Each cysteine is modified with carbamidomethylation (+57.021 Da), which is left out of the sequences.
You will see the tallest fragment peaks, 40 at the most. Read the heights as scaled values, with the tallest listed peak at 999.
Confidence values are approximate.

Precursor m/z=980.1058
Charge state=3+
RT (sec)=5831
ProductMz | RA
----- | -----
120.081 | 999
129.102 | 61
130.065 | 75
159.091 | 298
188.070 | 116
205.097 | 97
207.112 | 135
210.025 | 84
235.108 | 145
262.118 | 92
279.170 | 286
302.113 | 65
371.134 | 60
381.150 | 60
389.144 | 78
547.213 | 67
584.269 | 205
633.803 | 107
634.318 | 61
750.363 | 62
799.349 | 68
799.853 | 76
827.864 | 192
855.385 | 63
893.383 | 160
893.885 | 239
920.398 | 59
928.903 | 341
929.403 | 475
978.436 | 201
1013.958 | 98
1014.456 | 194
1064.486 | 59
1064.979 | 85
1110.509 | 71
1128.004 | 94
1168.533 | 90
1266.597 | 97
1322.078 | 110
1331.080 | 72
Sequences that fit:
1. AGHDNRVSCLGVTDDGMAVATGSWDSFL - very likely, 90%
PTMs: only the fixed ones
Chemical formula: C123H188N36O44S2
Calculated mass: 2937.3022 Da
Observed mass: 2937.296 Da
Stretches of unproven order: A1-D4, N5-V7, S8-L10, T13-D15, G22-S26, F27-L28
What each peak is: 279.170 (y2), 381.150 (b4), 750.363 (b7), 1110.509 (b10), 584.269 (b11(2+)), 1266.597 (b12), 633.803 (b12(2+)), 799.349 (b15(2+)), 827.864 (b16(2+)), 893.383 (b17(2+)), 928.903 (b18(2+)), 978.436 (b19(2+)), 1013.958 (b20(2+)), 1064.486 (b21(2+)), 920.398 (b18-NH3(2+)), 207.112 (int(SF-CO)), 235.108 (int(SF)), 302.113 (int(WD)), 371.134 (int(SWD-H2O)), 389.144 (int(SWD)), 120.081 (immonium F), 159.091 (immonium W), 799.853 (b15(2+) M+1), 893.885 (b17(2+) M+1), 929.403 (b18(2+) M+1), 1014.456 (b20(2+) M+1), 1064.979 (b21(2+) M+1)

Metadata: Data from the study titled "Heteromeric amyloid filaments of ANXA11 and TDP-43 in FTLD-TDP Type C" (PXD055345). Sample source (organism): Homo sapiens. The sample: material: prefrontal cortex, sarkosyl-insoluble filament extract; clinical group: FTLD-TDP type C; extract: sarkosyl-insoluble, chymotrypsin digest; fraction: 1. Digestion protease: chymotrypsin. The fragmentation method was HCD, and the measurements were made on Q Exactive Plus.